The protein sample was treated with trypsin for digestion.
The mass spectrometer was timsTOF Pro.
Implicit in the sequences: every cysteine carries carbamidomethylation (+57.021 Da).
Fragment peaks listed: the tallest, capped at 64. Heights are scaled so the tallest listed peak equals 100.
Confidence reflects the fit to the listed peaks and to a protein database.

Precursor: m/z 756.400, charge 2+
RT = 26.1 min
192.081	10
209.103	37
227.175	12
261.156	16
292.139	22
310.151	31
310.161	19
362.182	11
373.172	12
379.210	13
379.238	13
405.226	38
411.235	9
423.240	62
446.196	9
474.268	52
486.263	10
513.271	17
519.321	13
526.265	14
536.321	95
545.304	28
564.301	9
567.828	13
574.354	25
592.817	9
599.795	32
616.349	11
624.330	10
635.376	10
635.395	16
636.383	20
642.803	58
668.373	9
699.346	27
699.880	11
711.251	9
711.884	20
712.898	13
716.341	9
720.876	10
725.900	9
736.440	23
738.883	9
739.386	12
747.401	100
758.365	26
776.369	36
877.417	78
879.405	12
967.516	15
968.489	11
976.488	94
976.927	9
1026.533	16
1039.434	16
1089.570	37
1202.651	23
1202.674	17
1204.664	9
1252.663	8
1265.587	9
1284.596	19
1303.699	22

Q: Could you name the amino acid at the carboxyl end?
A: Lysine, symbol K.

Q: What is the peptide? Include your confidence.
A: AHTLIVTCAAGGVNK 99%

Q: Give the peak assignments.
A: 261.156 is y2, 474.268 is y5, 545.304 is y6, 616.349 is y7, 776.369 is y8, 877.417 is y9, 976.488 is y10, 1089.570 is y11, 1202.651 is y12, 1303.699 is y13, 720.876 is y14^2+, 209.103 is b2, 310.151 is b3, 423.240 is b4, 536.321 is b5, 635.395 is b6, 736.440 is b7, 967.516 is b9, 592.817 is y12-18^2+, 711.884 is y14-18^2+, 292.139 is b3-18, 405.226 is b4-18, 747.401 is p-18^2+, 227.175 is LI internal

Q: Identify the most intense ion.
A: Assignment for m/z 747.401: p-18^2+, i.e. the whole peptide after loss of water.